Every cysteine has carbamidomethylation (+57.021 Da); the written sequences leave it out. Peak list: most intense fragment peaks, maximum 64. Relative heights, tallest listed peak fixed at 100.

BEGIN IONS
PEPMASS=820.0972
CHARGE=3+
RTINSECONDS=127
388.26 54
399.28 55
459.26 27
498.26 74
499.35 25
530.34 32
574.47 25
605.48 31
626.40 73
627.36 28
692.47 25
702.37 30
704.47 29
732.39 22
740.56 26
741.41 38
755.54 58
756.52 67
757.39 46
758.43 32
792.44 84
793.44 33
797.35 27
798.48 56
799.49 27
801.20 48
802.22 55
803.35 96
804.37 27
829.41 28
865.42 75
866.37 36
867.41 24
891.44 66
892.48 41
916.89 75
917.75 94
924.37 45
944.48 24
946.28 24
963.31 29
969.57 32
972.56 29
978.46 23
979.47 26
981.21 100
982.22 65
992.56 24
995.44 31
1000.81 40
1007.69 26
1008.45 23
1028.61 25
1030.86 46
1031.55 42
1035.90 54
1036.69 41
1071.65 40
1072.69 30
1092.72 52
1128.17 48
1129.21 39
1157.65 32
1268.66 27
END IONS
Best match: AVDLVQPFVEGLADIVDM(ox)AAIQK - fairly high, 90%
Mods: oxidation on M18; Molecular formula: C110H180N26O35S; Mass error: -5.2 ppm; Share of listed intensity explained: 38%; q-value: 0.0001; Measured neutral mass: 2457.270 Da; Order taken from the database: A1-L4, P7-V9, E10-L12, A13-I15, D17-M18, Q22-K23
Matched peaks:
y(3): 388.26
y(4): 459.26
y(5): 530.34
y(7): 792.44
y(8): 891.44
y(17)^2: 916.89
y(18)^2: 981.21
y(19)^2: 1030.86
b(4): 399.28
b(5): 498.26
b(6): 626.40
b(9): 969.57
b(12): 1268.66
b(19)^2: 1000.81
b(20)^2: 1035.90
b(21)^2: 1092.72
b(5) 13C: 499.35
b(6) 13C: 627.36
y(7) 13C: 793.44
y(8) 13C: 892.48

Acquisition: The peptides come from proteins digested with trypsin. Measured on LTQ Orbitrap Velos. Low-resolution MS/MS; allow 0.5 m/z on fragment masses.